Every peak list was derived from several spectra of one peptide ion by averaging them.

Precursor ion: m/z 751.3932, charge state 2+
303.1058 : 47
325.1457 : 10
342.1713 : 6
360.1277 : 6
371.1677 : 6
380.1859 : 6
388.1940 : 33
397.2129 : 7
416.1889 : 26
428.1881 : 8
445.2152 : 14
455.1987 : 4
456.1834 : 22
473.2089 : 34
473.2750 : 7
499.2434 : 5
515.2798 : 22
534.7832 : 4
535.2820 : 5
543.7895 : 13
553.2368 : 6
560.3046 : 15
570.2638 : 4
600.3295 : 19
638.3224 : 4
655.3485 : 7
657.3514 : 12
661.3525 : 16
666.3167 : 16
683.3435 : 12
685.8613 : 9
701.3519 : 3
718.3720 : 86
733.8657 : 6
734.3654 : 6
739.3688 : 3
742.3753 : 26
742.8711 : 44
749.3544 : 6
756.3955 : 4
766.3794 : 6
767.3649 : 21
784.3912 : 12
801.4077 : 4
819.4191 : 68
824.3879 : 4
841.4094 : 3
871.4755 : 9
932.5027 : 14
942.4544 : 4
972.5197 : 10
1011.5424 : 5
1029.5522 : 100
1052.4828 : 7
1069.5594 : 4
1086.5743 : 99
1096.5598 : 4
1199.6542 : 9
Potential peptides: {"MGNLGPLTGTSGQIR": "99%"}
Modifications: none
Formula: C62H108N20O21S
Theoretical neutral mass: 1500.7719 Da
Backbone bonds with an ion: 11 of 14
From protein: Peroxidase 42 (PER42, A5H453)
Position in protein: 298-312
Taxon: Zea mays
Residues the ladder does not order: G12-R15
What each peak is:
- 303.1058: b3
- 342.1713: internal-GNLG
- 388.1940: a4
- 416.1889: b4
- 445.2152: a5
- 455.1987: b5-H2O
- 456.1834: b5-NH3
- 473.2089: b5
- 473.2750: y4
- 515.2798: y10++
- 534.7832: y11-H2O++
- 535.2820: y11-NH3++
- 543.7895: y11++
- 553.2368: b6-NH3
- 560.3046: y5
- 570.2638: b6
- 600.3295: y12++
- 655.3485: a7
- 657.3514: y13++
- 661.3525: y6
- 666.3167: b7-NH3
- 683.3435: b7
- 685.8613: y14++
- 701.3519: y7-NH3
- 718.3720: y7
- 742.3753: precursor-H2O++
- 742.8711: precursor-NH3++
- 756.3955: a8
- 766.3794: b8-H2O
- 767.3649: b8-NH3
- 784.3912: b8
- 801.4077: y8-H2O
- 819.4191: y8
- 824.3879: b9-NH3
- 841.4094: b9
- 932.5027: y9
- 942.4544: b10
- 1011.5424: y10-H2O
- 1029.5522: y10
- 1086.5743: y11
- 1199.6542: y12

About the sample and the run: Taxon: Zea mays. The spectra were recorded with CID fragmentation.